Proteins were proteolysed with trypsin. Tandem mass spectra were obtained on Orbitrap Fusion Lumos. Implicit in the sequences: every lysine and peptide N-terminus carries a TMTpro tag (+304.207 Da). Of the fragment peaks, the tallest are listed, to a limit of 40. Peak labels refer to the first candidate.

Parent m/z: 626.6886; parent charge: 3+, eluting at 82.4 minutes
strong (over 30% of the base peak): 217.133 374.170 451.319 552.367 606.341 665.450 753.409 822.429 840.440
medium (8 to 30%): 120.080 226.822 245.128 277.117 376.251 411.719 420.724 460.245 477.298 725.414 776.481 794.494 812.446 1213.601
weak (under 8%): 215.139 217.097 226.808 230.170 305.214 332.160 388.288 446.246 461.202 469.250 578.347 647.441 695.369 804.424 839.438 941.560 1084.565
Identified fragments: 451.319 y1, 552.367 y2, 665.450 y3, 794.494 y4, 941.560 y5, 376.251 b1, 477.298 b2, 606.341 b3, 753.409 b4, 840.440 b5, 1084.565 b7, 1213.601 b8, 647.441 y3-18, 776.481 y4-18, 822.429 b5-18, 578.347 a3, 725.414 a4, 812.446 a5, 215.139 int. LT, 217.133 int. PF-28, 245.128 int. PF, 277.117 int. EF, 332.160 int. FSP, 374.170 int. PFE, 461.202 int. EFSP, 120.080 immonium F, 305.214 cleaved tag
Likeliest peptide: ATEFSPFELTK
P(correct): 0.99
PTMs: only the fixed ones | Formula: C75[13C]14H138N14[15N]4O25 | Mass error: +0.4 ppm | Backbone bonds with an ion: 10 of 10 | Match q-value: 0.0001 | Order not fixed by the main ion series: none